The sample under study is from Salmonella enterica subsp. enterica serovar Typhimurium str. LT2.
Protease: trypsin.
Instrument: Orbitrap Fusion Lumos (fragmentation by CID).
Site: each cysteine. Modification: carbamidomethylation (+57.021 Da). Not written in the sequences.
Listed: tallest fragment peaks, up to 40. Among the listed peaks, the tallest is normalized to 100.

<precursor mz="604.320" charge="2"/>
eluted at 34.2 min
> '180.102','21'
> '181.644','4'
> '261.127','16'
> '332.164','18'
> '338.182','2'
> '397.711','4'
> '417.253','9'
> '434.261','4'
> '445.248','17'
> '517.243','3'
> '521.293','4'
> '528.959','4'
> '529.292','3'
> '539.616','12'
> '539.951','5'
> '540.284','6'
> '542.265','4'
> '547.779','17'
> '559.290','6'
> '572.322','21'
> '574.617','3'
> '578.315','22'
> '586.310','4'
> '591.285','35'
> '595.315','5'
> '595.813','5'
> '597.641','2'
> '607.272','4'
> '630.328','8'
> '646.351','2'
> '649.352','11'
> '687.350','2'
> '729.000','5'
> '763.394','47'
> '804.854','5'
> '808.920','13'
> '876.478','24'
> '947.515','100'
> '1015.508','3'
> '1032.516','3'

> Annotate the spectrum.
434.26,y4
521.29,y5 +S
578.32,y6 +G
649.35,y7 +A
763.39,y8 +N
876.48,y9 +I
947.52,y10 +A
547.78,y11^2 +M[+15.9949]
261.13,b2 +IM[+15.9949]
332.16,b3 +A
445.25,b4 +I
559.29,b5 +N
630.33,b6 +A
687.35,b7 +G
542.27,b5-NH3
417.25,a4
572.32,parent-CH4SO^2
595.32,parent-H2O^2
595.81,parent-NH3^2

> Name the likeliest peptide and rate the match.
- IM[+15.9949]AINAGSSSLK	high

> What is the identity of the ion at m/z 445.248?
Identity of m/z 445.248: b4 - the first 4 residues (IMAI), charge 1+.

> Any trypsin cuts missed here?
No missed sites.

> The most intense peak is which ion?
The ion observed at m/z 947.515 is y10. It represents the last 10 residues (AINAGSSSLK), charge 1+.